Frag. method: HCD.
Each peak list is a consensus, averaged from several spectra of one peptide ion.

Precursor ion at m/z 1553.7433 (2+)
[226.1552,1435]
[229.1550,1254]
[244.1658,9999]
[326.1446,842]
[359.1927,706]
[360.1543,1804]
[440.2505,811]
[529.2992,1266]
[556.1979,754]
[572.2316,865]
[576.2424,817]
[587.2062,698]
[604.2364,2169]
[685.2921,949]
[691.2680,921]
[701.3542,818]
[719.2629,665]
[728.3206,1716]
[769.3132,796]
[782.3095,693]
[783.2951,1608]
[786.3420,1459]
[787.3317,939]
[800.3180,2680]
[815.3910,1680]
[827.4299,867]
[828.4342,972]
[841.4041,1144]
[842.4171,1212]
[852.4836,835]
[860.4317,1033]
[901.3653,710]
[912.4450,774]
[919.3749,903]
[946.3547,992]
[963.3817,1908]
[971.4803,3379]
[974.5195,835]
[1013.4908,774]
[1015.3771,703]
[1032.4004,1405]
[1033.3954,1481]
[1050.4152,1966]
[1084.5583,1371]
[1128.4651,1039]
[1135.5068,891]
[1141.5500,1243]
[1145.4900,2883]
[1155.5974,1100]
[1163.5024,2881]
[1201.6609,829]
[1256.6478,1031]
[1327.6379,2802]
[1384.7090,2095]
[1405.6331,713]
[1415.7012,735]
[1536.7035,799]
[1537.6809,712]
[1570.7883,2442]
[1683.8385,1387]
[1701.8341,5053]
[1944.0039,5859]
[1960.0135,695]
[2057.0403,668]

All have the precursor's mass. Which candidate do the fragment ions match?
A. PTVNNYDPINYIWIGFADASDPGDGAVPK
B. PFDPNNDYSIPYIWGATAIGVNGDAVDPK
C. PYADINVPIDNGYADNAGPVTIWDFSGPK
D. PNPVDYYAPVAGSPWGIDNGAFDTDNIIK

B
Matched ions (b and y): 2 for A, 20 for B, 2 for C and 0 for D.

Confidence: 0.99
Marked peaks: 244.1658 y2, 1944.0039 y19, 971.4803 y10, 1145.4900 b10-H2O, 1163.5024 b10, 800.3180 b7, 1570.7883 y16, 604.2364 int(PNNDY), 1384.7090 y15, 1050.4152 b9, 963.3817 b8, 360.1543 b3, 815.3910 y8, 783.2951 b7-NH3, 1033.3954 b9-NH3, 226.1552 y2-H2O, 1032.4004 b9-H2O, 1084.5583 y11, 529.2992 y5, 1155.5974 y12, 1256.6478 y13, 946.3547 b8-NH3, 685.2921 b6, 691.2680 int(PNNDYS), 1135.5068 a10, 326.1446 int(PNN), 701.3542 y7, 440.2505 y4-H2O, 1536.7035 b13, 359.1927 y3, 782.3095 b7-H2O, 2057.0403 y20